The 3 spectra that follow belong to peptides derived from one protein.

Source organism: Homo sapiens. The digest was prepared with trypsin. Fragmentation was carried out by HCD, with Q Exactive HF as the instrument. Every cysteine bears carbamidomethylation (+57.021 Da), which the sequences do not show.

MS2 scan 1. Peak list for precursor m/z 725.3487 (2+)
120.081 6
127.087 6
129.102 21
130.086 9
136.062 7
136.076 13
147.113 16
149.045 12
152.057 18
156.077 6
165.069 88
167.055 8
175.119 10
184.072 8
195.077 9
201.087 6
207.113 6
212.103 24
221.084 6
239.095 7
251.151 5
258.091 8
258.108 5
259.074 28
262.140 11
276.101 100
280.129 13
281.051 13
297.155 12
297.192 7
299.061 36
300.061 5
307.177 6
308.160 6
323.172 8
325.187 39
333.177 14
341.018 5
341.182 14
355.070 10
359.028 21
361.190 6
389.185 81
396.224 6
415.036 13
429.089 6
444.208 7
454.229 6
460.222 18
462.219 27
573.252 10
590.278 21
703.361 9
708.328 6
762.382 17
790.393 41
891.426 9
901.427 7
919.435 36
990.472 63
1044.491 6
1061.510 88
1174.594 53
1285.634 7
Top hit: M[Oxidation]QLAAESLQEADK
Confidence: confident, 99%
Interpreted peaks:
120.081 6 none
127.087 6 none
129.102 21 y1-H2O
130.086 9 y1-NH3
136.062 7 none
136.076 13 none
147.113 16 y1
149.045 12 none
152.057 18 none
156.077 6 none
165.069 88 none
167.055 8 none
175.119 10 none
184.072 8 none
195.077 9 none
201.087 6 int. AE
207.113 6 none
212.103 24 b2-CH4SO
221.084 6 none
239.095 7 none
251.151 5 none
258.091 8 b2-H2O
258.108 5 int. QE
259.074 28 b2-NH3
262.140 11 y2
276.101 100 b2
280.129 13 none
281.051 13 none
297.155 12 none
297.192 7 none
299.061 36 none
300.061 5 none
307.177 6 none
308.160 6 none
323.172 8 none
325.187 39 b3-CH4SO
333.177 14 y3
341.018 5 none
341.182 14 none
355.070 10 none
359.028 21 none
361.190 6 a3
389.185 81 b3
396.224 6 b4-CH4SO
415.036 13 none
429.089 6 none
444.208 7 y4-H2O
454.229 6 none
460.222 18 b4
462.219 27 y4
573.252 10 y5-NH3
590.278 21 y5
703.361 9 y6
708.328 6 none
762.382 17 none
790.393 41 y7
891.426 9 none
901.427 7 y8-H2O
919.435 36 y8
990.472 63 y9
1044.491 6 y10-NH3
1061.510 88 y10
1174.594 53 y11
1285.634 7 y12-NH3

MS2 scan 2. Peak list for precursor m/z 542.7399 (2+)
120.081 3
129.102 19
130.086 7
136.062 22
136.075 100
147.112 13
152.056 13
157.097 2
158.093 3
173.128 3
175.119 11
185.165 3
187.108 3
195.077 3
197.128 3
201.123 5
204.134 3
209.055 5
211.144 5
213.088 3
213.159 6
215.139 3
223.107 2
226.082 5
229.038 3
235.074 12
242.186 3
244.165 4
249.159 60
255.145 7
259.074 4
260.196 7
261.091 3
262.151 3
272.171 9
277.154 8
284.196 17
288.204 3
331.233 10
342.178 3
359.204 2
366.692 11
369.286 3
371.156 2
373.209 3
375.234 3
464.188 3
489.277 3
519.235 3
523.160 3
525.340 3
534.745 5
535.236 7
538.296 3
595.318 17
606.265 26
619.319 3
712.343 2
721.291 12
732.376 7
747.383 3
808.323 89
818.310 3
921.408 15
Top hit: YLSDSCSPR
Confidence: confident, 99%
Interpreted peaks:
120.081 3 none
129.102 19 none
130.086 7 none
136.062 22 none
136.075 100 imm(Y)
147.112 13 none
152.056 13 none
157.097 2 none
158.093 3 y1-NH3
173.128 3 int. LS-CO
175.119 11 y1
185.165 3 none
187.108 3 none
195.077 3 none
197.128 3 none
201.123 5 int. LS
204.134 3 none
209.055 5 none
211.144 5 none
213.088 3 none
213.159 6 none
215.139 3 none
223.107 2 none
226.082 5 none
229.038 3 none
235.074 12 none
242.186 3 none
244.165 4 none
249.159 60 a2
255.145 7 y2-NH3
259.074 4 none
260.196 7 none
261.091 3 none
262.151 3 none
272.171 9 y2
277.154 8 b2
284.196 17 none
288.204 3 none
331.233 10 none
342.178 3 y3-NH3
359.204 2 y3
366.692 11 none
369.286 3 none
371.156 2 none
373.209 3 none
375.234 3 none
464.188 3 none
489.277 3 none
519.235 3 y4
523.160 3 none
525.340 3 none
534.745 5 none
535.236 7 none
538.296 3 none
595.318 17 none
606.265 26 y5
619.319 3 none
712.343 2 none
721.291 12 y6
732.376 7 none
747.383 3 none
808.323 89 y7
818.310 3 none
921.408 15 y8

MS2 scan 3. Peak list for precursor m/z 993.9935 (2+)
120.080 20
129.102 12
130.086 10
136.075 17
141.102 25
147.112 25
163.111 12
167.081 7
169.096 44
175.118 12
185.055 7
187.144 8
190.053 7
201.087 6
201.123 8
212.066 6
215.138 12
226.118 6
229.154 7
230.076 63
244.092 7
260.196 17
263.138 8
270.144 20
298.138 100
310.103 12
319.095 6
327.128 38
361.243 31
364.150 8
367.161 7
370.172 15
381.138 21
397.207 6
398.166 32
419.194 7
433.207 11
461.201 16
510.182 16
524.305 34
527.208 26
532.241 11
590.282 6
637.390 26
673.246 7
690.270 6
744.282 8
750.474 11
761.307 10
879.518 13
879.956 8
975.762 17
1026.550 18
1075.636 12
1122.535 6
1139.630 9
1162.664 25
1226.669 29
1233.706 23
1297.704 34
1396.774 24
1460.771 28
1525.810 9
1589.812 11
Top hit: DNPAEYASLM[Oxidation]EILYTLK
Confidence: confident, 99%
Interpreted peaks:
120.080 20 none
129.102 12 y1-H2O
130.086 10 y1-NH3
136.075 17 imm(Y)
141.102 25 int. PA-CO
147.112 25 y1
163.111 12 none
167.081 7 none
169.096 44 int. PA
175.118 12 none
185.055 7 none
187.144 8 int. TL-CO
190.053 7 none
201.087 6 int. AE
201.123 8 int. SL
212.066 6 b2-H2O
215.138 12 int. TL
226.118 6 none
229.154 7 none
230.076 63 b2
244.092 7 none
260.196 17 y2
263.138 8 none
270.144 20 none
298.138 100 int. PAE
310.103 12 b3-NH3
319.095 6 none
327.128 38 b3
361.243 31 y3
364.150 8 int. AEY
367.161 7 none
370.172 15 a4
381.138 21 b4-NH3
397.207 6 none
398.166 32 b4
419.194 7 int. ASLM[Oxidation]
433.207 11 none
461.201 16 int. PAEY
510.182 16 b5-NH3
524.305 34 y4
527.208 26 b5
532.241 11 int. PAEYA
590.282 6 none
637.390 26 y5
673.246 7 b6-NH3
690.270 6 b6
744.282 8 b7-NH3
750.474 11 y6
761.307 10 b7
879.518 13 y7
879.956 8 none
975.762 17 none
1026.550 18 y8
1075.636 12 y9-CH4SO
1122.535 6 none
1139.630 9 y9
1162.664 25 y10-CH4SO
1226.669 29 y10
1233.706 23 y11-CH4SO
1297.704 34 y11
1396.774 24 y12-CH4SO
1460.771 28 y12
1525.810 9 y13-CH4SO
1589.812 11 y13

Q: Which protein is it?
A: Conserved oligomeric Golgi complex subunit 7 (COG7, P83436).

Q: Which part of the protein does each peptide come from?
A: MQLAAESLQEADK (118-130), YLSDSCSPR (500-508), DNPAEYASLMEILYTLK (538-554).

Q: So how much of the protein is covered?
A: Covered residues: 39/770 (5%).